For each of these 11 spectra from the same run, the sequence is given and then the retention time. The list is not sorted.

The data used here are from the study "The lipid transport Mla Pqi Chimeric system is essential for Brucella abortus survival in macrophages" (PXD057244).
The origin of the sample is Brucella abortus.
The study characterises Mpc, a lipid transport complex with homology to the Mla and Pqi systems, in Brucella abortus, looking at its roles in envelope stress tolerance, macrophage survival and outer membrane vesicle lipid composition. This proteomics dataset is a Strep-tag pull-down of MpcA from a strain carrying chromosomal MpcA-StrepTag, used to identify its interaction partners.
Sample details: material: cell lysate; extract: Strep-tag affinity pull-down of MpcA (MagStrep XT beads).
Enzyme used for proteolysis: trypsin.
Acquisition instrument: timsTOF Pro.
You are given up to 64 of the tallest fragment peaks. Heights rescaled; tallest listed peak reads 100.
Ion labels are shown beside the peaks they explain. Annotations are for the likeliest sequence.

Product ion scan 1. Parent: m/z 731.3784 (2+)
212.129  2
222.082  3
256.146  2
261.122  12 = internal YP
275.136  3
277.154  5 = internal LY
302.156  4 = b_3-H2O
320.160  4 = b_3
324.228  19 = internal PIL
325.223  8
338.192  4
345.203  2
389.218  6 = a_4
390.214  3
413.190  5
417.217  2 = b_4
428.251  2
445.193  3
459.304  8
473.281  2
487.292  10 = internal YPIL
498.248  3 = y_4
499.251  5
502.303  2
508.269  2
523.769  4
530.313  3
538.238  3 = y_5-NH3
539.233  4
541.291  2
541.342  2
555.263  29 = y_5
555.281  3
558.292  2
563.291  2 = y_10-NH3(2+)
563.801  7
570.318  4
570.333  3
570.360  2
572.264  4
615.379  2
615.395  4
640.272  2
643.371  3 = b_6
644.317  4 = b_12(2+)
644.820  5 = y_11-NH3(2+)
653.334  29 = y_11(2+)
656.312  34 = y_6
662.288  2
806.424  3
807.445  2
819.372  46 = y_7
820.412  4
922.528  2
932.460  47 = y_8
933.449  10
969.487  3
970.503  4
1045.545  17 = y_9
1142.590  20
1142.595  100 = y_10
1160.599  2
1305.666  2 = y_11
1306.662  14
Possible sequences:
* GVYPILYTGAHDR - 99%
Recorded at 31.4 min

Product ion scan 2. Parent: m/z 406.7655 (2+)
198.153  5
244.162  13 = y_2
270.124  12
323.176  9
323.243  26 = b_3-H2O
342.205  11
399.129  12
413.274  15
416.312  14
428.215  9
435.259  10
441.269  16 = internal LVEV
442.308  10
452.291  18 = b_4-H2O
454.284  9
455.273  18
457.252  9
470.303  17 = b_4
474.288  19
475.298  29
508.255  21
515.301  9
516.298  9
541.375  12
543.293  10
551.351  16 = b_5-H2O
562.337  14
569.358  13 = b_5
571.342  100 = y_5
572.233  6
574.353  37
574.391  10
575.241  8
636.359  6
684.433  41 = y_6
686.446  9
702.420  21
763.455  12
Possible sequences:
* KLVEVPK - 98%
Recorded at 15.0 min

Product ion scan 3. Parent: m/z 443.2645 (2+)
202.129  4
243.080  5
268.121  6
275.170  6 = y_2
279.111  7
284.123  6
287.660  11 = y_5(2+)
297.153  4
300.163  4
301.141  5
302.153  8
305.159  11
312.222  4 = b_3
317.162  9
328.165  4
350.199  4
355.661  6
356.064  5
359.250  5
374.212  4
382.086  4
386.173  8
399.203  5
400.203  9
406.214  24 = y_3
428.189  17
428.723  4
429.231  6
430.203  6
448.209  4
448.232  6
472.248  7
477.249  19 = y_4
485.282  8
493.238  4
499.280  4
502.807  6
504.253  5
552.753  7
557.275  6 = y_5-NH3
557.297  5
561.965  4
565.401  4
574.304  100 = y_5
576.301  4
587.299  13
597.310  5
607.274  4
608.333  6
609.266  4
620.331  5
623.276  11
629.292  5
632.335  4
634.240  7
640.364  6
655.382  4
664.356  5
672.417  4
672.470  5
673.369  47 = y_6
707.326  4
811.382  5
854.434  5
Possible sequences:
* LVVPAMQK - 99%
Recorded at 25.8 min

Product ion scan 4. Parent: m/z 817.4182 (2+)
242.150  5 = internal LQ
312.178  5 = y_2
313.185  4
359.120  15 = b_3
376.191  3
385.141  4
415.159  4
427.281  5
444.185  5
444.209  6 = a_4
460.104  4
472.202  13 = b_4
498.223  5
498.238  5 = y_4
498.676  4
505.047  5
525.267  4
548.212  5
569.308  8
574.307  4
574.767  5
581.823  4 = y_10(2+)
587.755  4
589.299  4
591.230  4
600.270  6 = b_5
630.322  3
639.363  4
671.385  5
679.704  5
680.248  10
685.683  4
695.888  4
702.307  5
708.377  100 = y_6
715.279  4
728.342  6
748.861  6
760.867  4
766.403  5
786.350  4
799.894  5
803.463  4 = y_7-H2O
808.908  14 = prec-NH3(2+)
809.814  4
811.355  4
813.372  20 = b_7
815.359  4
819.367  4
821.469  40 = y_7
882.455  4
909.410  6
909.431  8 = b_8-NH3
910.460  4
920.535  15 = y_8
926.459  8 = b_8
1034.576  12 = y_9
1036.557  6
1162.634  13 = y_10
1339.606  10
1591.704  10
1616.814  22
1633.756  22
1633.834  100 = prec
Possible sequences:
* DENLQNVIPLEGHR - 99%
Recorded at 35.5 min

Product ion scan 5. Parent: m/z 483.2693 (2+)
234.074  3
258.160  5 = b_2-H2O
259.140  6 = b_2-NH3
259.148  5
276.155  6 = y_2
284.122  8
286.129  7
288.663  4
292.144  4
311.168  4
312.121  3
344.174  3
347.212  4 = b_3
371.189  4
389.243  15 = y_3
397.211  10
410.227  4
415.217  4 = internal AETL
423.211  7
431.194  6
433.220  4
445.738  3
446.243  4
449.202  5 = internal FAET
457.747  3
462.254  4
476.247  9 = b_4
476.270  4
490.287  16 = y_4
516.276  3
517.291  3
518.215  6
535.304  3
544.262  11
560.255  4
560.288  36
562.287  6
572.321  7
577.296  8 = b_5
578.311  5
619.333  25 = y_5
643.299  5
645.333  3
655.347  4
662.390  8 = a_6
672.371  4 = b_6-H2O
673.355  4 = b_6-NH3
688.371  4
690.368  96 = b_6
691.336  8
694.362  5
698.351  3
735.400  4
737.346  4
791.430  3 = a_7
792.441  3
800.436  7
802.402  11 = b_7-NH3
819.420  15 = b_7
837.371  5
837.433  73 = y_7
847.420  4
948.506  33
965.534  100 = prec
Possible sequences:
* KFAETLEK - 99%
Recorded at 14.2 min

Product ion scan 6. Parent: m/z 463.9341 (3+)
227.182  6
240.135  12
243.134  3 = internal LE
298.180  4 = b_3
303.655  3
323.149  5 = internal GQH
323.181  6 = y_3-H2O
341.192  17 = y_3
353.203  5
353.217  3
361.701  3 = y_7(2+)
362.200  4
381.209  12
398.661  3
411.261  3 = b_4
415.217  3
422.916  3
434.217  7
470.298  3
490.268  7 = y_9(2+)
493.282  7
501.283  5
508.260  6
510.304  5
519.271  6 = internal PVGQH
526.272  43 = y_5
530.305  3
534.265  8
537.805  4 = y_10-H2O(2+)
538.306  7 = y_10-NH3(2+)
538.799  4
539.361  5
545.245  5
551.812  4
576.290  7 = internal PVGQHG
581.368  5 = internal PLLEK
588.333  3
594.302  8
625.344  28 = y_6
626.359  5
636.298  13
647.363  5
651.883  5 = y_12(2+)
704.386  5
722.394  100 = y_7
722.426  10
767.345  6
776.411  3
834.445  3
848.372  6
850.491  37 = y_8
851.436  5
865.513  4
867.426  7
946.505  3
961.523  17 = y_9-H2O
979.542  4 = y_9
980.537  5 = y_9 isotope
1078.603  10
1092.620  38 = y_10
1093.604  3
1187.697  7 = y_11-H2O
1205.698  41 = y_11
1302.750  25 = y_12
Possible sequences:
* SPLLEKPVGQHGK - 99%
Recorded at 13.7 min

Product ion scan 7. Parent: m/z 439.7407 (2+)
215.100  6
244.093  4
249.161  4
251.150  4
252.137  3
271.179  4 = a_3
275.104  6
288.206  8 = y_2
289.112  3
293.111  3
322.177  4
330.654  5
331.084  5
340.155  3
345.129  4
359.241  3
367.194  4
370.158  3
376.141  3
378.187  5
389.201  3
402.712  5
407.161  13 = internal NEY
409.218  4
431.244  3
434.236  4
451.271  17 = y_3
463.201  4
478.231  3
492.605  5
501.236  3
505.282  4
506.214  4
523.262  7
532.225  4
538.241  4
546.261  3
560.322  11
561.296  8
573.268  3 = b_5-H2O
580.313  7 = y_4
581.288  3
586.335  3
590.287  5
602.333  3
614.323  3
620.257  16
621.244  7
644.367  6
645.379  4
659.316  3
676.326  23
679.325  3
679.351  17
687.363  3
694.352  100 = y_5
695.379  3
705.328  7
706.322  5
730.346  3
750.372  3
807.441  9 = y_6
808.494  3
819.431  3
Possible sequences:
* ALNEYLR - 99%
Recorded at 24.1 min

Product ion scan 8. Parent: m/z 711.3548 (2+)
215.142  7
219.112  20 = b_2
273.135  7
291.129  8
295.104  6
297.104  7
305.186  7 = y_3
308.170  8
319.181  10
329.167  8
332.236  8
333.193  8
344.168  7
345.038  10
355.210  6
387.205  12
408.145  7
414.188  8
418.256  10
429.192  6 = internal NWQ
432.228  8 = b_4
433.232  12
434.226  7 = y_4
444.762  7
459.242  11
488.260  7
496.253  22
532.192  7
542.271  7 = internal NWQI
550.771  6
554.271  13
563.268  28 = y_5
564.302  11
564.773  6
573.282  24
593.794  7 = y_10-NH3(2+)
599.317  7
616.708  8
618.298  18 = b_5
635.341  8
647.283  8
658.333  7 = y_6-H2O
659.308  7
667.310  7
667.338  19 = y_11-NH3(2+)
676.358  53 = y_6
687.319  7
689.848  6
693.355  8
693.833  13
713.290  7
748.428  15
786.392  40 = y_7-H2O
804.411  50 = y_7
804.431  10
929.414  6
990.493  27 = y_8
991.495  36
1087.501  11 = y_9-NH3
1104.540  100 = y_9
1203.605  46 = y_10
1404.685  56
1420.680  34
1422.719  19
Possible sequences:
* AFVNWQIEEGTK - 99%
Recorded at 36.8 min

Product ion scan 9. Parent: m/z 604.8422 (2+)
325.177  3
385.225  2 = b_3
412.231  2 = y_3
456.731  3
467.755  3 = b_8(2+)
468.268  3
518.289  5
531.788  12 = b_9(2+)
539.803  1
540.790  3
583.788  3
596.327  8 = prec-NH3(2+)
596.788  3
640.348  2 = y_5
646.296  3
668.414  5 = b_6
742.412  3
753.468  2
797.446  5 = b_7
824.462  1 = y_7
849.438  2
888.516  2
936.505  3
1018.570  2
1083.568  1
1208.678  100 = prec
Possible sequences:
* IRDLAVEHQK - 99%
Recorded at 11.7 min

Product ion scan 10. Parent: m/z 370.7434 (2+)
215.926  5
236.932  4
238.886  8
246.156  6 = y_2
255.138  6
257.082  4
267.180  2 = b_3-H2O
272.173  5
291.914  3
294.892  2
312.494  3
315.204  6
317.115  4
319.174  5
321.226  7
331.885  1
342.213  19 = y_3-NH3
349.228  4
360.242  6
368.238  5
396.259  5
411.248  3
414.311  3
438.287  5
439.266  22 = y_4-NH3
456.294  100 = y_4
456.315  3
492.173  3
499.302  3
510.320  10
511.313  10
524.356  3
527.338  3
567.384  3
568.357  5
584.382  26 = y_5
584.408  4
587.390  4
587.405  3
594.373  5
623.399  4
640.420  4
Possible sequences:
* GVKPLAR - 90%
Recorded at 7.5 min

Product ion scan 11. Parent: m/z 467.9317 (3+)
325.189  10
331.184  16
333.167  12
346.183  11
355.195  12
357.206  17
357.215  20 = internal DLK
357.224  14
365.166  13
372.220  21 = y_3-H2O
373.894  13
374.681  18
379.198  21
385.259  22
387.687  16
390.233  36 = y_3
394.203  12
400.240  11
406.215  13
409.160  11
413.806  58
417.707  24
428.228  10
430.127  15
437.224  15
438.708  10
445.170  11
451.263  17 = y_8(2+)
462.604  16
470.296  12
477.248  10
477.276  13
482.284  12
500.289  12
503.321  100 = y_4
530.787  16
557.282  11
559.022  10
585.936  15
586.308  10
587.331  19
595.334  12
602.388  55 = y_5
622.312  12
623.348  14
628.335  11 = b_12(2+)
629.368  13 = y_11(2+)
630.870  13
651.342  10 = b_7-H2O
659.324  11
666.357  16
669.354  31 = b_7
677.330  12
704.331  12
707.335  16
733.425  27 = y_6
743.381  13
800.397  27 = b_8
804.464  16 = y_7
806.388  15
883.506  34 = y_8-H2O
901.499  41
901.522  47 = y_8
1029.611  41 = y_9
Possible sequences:
* GSDLKPAMVIKDK - 99%
Recorded at 20.1 min